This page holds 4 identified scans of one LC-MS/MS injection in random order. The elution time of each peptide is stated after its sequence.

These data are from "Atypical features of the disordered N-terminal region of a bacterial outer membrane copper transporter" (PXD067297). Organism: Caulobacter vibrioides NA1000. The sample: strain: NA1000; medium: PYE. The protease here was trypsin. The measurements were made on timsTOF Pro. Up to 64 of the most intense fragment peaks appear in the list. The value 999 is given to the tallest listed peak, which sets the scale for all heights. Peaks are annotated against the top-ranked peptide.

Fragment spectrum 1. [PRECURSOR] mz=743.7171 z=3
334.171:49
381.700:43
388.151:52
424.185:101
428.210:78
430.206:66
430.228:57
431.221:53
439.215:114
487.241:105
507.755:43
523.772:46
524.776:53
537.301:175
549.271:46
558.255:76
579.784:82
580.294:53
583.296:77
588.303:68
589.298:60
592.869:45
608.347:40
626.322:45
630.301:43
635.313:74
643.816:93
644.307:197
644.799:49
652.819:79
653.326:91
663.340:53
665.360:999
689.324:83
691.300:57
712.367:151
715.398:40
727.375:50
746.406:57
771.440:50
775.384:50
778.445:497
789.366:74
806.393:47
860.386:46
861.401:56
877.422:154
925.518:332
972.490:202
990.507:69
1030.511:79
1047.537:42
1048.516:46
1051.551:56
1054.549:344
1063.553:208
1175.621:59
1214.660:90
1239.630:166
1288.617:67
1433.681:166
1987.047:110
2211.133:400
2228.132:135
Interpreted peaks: b4-18 424.19, internal-LGQE 428.21, b8-18^2 430.21, b8^2 439.22, b9-17^2 487.24, y5 537.30, b11-17^2 579.78, y11-17^2 583.30, b11^2 588.30, y6 608.35, b12-18^2 643.82, b12-17^2 644.31, b12^2 652.82, b12^2 isotope 653.33, y7 665.36, b6-18 689.32, y8 778.45, b7-17 789.37, b7 806.39, b8-17 860.39, b8 877.42, y9 925.52, b9-18 972.49, b9 990.51, b10-17 1030.51, b10 1047.54, y10 1054.55, y12 1239.63, b13-18 1433.68, y19 1987.05
First choice: QNAQQHVALGQEFLGAAFTAK
How sure: very high
Also possible: none
tR = 43.1 min

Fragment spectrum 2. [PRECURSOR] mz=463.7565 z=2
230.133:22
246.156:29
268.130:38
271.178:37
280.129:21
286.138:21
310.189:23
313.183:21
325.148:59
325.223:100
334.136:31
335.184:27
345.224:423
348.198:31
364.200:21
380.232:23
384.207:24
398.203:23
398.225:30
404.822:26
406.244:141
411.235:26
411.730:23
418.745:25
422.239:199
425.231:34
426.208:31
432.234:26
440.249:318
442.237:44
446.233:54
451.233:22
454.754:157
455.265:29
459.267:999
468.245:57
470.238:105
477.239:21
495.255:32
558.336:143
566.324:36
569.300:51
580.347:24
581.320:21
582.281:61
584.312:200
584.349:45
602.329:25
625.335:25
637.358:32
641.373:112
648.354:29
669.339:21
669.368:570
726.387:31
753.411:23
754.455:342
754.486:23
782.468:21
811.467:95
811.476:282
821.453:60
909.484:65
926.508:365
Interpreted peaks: y2 246.16, b3-18 268.13, b3 286.14, y3 345.22, y8^2 406.24, a5 440.25, y4-17 442.24, parent-18^2 454.75, y4 459.27, b5 468.25, y5 558.34, b6 582.28, y6 641.37, y7 754.46, y8 811.48, parent 926.51
First choice: DGLT[Dehydrated]VNVAR
How sure: high
Also possible: none
tR = 25.4 min

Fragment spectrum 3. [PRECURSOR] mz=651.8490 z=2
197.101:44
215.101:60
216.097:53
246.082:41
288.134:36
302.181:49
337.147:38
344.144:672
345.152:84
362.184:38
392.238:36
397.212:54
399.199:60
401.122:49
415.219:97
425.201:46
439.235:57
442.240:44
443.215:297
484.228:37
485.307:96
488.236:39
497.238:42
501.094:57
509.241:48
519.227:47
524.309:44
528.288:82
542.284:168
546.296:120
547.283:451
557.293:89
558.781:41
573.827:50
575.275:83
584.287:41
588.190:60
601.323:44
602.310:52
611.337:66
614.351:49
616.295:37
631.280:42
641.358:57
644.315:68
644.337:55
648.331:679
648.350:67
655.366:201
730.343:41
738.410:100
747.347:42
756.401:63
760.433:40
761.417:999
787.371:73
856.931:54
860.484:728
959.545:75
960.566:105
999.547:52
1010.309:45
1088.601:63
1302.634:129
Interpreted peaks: b2 215.10, b3 344.14, a4 415.22, b4-18 425.20, b4 443.22, b5 542.28, y5 547.28, y11^2 602.31, y6 648.33, b6 655.37, b7-18 738.41, b7 756.40, y7 761.42, y8 860.48, y9 959.55, y10 1088.60
First choice: VDEVVITGSQ[Deamidated]VR
How sure: high
Also possible: none
tR = 28.5 min

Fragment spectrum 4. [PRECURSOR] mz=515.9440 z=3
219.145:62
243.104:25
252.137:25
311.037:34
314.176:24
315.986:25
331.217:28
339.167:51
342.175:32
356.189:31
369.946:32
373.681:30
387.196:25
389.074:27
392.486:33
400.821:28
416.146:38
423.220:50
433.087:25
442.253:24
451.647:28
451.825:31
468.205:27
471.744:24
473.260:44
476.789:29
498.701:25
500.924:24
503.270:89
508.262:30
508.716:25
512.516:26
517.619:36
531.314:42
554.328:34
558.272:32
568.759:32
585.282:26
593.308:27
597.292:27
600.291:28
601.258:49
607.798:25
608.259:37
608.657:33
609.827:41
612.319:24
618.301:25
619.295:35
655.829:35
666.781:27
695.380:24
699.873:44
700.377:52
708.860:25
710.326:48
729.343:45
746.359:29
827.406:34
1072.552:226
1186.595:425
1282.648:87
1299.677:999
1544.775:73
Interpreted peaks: a2 219.15, y4^2 252.14, y2 331.22, internal-NGAV 342.18, y6^2 373.68, y7^2 423.22, y4 503.27, y9^2 508.26, y11-17^2 585.28, y5-18 600.29, y5-17 601.26, y5 618.30, y13^2 699.87, y13^2 isotope 700.38, y6 746.36, y7-18 827.41, y10 1072.55, y11 1186.60, y12-17 1282.65, y12 1299.68
First choice: FVLNGAVVQN[Deamidated]GDRR
How sure: very high
Also possible: none
tR = 29.1 min